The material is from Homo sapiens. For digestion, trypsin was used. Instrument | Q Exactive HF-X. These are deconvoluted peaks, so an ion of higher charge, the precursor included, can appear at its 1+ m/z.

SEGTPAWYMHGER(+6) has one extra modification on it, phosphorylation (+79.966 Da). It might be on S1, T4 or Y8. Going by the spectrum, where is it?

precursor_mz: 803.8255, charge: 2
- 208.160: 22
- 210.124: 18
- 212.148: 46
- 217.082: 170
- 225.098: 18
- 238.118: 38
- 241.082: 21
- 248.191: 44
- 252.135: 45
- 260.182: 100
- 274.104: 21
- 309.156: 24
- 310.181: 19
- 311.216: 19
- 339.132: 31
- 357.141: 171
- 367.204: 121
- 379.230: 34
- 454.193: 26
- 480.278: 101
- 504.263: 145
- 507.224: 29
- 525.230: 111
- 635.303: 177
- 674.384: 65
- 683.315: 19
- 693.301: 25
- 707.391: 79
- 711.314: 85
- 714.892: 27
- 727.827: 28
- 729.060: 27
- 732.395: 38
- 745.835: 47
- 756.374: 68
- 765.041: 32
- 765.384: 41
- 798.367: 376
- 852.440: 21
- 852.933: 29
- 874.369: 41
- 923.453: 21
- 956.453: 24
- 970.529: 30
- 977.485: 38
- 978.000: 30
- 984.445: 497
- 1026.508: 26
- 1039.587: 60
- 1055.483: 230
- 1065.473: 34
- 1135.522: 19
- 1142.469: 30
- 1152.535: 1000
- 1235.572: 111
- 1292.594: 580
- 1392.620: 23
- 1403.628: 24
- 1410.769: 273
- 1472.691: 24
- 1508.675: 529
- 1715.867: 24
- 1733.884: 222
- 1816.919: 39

SEGT(ph)PAWYMHGER(+6), with T4 as the site. The assignment to T4 agrees with b2 at 217.082 and b3 at 274.104, while the assignment to S1 does not. On the basis of y6 at 798.367, y7 at 984.445 and y9 at 1152.535, the site that fits is T4, not Y8.

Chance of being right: 99%
Peaks accounted for: b2 217.08, b3 274.10, y2 310.18, b4-H3PO4 357.14, y3 367.20, b5-H3PO4 454.19, y4 504.26, b6-H3PO4 525.23, y5 635.30, b7-H3PO4 711.31, y6 798.37, b8-H3PO4 874.37, y7 984.45, y8 1055.48, b10-H3PO4 1142.47, y9 1152.54, y10-H3PO4 1235.57, y11-H3PO4 1292.59